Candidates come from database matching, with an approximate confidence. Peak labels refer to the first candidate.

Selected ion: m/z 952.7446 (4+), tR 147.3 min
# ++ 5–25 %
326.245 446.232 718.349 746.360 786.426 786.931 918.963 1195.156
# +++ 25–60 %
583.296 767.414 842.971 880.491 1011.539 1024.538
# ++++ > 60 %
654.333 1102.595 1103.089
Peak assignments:
  326.25 b3
  446.23 y5
  583.30 y6
  654.33 y7
  746.36 y14(2+)
  767.41 y8
  786.43 b14(2+)
  786.93 b14(2+) M+1
  842.97 b15(2+)
  880.49 y9
  1011.54 y10
  1024.54 b18(2+)
  1102.60 b20(2+)
  1103.09 b20(2+) M+1
Likeliest peptide: VIIVDHVLRPEGNELFTDVGIAFDM[Oxidation]MLLAHNAGGK
ID confidence: 80%
Not ruled out: VIIVDHVLRPEGNELFTDVGIAFDMM[Oxidation]LLAHNAGGK (10%)
The site of the modification is ambiguous.

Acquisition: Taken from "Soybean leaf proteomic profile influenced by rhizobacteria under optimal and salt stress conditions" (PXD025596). Sample species: Glycine max. Recorded for this sample: material: leaf; setting: growth chamber, vermiculite; time: 28 days after planting. Protease used: trypsin. The mass spectrometer used for acquisition was Q Exactive HF.